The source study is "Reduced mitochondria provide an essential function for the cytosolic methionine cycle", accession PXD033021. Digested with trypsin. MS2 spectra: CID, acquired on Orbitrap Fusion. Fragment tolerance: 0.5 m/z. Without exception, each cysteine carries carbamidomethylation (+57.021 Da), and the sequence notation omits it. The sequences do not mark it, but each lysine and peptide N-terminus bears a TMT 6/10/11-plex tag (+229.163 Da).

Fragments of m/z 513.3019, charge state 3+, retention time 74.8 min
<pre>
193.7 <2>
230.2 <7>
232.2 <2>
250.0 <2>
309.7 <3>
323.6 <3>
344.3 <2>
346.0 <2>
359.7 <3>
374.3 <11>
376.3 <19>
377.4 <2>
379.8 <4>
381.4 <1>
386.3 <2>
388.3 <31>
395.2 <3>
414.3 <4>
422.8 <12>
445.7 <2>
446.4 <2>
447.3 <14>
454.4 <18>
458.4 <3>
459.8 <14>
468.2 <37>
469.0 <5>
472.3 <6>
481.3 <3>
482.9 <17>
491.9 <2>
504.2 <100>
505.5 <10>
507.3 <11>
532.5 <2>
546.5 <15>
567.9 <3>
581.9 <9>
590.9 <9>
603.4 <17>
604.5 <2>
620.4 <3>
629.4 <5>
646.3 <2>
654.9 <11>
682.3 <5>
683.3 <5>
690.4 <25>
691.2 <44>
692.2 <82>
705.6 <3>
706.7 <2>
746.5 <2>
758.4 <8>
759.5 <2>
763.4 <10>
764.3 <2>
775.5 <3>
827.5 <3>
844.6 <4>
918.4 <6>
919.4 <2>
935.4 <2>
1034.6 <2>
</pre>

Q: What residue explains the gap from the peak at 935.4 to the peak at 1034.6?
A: It works out to 99.2, which fits valine (V) (residue mass 99.1).

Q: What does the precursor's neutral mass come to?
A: Take the m/z, subtract 1.00728, multiply what remains by 3, and you get 1536.884 Da.

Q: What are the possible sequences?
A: RIFECVGAK
ID confidence: 0.99
Could also be: none

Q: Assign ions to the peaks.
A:
193.7  b_1²⁺
376.3  y_1
377.4  y_1 13C
386.3  b_1
388.3  b_4²⁺
447.3  y_2
468.2  b_5²⁺
504.2  y_3
507.3  prec-H2O³⁺
546.5  b_7²⁺
567.9  y_8-H2O²⁺
581.9  b_8²⁺
603.4  y_4
604.5  y_4 13C
629.4  b_3-NH3
646.3  b_3
758.4  b_4-NH3
759.5  b_4-NH3 13C
763.4  y_5
764.3  y_5 13C
775.5  b_4
935.4  b_5
1034.6  b_6

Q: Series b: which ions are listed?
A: b1, b3, b4, b5, b6, b7 and b8.

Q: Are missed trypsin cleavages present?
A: Yes; the enzyme missed 1, after R1.

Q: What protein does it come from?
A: NADPH-dependent oxidoreductase (PAPYR_896, A0ABQ8UXJ1), residues 139 to 147.

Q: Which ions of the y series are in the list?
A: y1, y2, y3, y4 and y5.